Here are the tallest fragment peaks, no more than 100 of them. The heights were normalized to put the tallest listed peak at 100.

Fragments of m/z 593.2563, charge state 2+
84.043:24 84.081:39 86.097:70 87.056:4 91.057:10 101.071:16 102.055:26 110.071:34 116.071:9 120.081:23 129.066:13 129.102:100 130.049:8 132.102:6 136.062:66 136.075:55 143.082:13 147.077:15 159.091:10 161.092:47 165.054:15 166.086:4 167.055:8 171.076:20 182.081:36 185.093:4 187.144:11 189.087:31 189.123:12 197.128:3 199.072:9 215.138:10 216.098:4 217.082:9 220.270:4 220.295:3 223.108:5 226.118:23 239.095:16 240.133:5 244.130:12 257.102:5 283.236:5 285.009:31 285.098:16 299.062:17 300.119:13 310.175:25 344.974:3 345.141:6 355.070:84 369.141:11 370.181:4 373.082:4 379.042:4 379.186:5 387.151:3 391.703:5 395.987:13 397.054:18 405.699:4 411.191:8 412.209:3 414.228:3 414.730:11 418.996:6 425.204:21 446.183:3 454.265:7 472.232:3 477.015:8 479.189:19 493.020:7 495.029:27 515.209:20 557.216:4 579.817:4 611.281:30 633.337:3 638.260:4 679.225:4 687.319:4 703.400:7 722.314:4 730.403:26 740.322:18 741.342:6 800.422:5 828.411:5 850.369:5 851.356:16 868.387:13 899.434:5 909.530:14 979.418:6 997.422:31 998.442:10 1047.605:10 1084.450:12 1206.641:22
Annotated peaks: 84.043 (Imm-E-H2O); 84.081 (Imm-K-NH3); 101.071 (Imm-Q); 102.055 (Imm-E); 136.075 (Imm-Y); 159.091 (Imm-W); 161.092 (a2); 171.076 (b2-H2O); 182.081 (y1); 189.087 (b2); 300.119 (b3-H2O); 310.175 (y2); 345.141 (int(SEQ)); 369.141 (int(EQE-H2O)); 387.151 (int(EQE)); 425.204 (y3); 446.183 (b4); 557.216 (b5-H2O); 611.281 (y4); 722.314 (y5-H2O); 740.322 (y5); 850.369 (y6-H2O); 851.356 (y6-NH3); 868.387 (y6); 979.418 (y7-H2O); 997.422 (y7); 1084.450 (y8)
Match: TSEQEWDKY
Probability: 0.99
Monoisotopic mass: 1184.4986 Da
Precursor error: -0.5 ppm
Organism: Homo sapiens
Neutral mass: 1184.498 Da
Order not shown by the fragments: none

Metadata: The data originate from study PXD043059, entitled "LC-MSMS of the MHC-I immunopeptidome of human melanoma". organism=Homo sapiens. Experimental condition: extract: MHC class I immunoprecipitated peptides. Enzyme field: none; sample not digested. Instrument of acquisition: orbitrap.